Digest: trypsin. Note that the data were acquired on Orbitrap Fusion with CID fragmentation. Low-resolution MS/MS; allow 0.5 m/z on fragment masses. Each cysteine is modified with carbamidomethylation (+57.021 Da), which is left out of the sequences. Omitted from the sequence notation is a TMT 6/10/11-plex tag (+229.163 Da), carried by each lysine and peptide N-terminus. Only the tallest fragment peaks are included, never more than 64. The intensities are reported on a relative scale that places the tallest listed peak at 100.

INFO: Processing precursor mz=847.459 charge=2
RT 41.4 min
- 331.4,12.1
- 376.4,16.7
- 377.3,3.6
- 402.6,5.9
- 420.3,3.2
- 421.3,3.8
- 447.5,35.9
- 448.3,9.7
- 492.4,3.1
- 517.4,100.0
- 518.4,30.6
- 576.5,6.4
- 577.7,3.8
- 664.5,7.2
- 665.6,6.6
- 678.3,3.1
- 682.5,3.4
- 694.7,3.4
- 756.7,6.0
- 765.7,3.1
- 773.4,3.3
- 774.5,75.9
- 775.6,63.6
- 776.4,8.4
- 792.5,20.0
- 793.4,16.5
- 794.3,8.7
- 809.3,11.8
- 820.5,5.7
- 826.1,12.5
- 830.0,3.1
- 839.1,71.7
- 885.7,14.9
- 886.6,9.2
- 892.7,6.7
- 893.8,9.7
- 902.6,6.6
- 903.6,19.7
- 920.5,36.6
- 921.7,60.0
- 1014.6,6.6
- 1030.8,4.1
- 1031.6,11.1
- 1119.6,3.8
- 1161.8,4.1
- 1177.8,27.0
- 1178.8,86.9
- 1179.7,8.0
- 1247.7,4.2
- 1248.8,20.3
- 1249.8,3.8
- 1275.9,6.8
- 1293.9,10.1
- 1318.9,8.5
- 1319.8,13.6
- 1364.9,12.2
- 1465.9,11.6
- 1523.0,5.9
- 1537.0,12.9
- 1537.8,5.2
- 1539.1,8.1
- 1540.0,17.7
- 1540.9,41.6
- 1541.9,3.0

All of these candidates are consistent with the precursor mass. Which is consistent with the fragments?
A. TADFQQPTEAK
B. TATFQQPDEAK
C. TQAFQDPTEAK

Best fit: A

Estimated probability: 0.99
Peak labels:
m/z 376.4: y(1)
m/z 447.5: y(2)
m/z 576.5: y(3)
m/z 774.5: y(5)
m/z 1030.8: y(7)
m/z 1177.8: y(8)
m/z 682.5: y(10)^2
m/z 331.4: b(1)
m/z 517.4: b(3)
m/z 664.5: b(4)
m/z 792.5: b(5)
m/z 920.5: b(6)
m/z 1247.7: b(9)
m/z 1318.9: b(10)
m/z 885.7: y(6)-NH3
m/z 892.7: a(6)
m/z 377.3: y(1) iso1
m/z 448.3: y(2) iso1
m/z 518.4: b(3) iso1
m/z 886.6: y(6)-NH3 iso1